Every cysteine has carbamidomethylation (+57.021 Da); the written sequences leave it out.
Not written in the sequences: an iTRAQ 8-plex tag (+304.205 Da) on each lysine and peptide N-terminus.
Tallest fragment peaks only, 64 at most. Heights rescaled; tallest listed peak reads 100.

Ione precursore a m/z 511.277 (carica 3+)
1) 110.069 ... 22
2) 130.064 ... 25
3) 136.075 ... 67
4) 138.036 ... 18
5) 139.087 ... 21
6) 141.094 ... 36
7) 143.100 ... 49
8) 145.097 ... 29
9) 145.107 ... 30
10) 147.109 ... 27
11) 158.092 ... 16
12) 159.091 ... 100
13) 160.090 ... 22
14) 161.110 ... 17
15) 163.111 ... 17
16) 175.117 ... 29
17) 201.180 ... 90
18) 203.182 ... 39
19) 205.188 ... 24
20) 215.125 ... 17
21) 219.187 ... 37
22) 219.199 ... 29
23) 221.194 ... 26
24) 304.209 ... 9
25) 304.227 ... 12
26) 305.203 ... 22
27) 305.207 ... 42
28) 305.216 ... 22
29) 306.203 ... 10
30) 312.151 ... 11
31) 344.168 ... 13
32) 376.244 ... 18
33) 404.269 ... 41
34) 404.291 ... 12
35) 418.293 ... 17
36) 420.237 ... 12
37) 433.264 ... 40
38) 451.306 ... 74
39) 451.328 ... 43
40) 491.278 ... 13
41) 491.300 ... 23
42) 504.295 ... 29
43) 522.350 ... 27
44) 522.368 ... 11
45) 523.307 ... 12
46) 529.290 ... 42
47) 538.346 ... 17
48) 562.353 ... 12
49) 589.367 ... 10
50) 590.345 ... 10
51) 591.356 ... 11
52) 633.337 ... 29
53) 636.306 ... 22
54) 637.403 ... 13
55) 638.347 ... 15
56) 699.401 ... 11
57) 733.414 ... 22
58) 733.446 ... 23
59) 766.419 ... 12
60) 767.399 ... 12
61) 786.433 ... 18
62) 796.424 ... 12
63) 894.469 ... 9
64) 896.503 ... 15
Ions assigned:
ion	m/z
y1-17	158.092
immonium W	159.091
y1	175.117
y2-17	344.168
b1	433.264
y4	529.290
y6	699.401
y7	786.433
Top candidate: QAELSGIPAWR
Assignment confidence: 0.95
PTMs: only the fixed ones
Molecular formula: C62[13C]7H110N19[15N]O19
Matched intensity: 17%
Bond coverage: 5 of 10
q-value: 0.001
Neutral mass: 1530.809 Da
Residues whose order the peaks leave open: A2-L4, G6-I7, P8-W10

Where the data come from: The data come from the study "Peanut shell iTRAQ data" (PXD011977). The sample was prepared from Arachis hypogaea. Sample conditions: run type: fraction series; material: shell; extract: high-pH reversed-phase peptide fraction; itraq channels: mixed treatment conditions. The digesting enzyme was trypsin. These spectra were measured on TripleTOF 5600.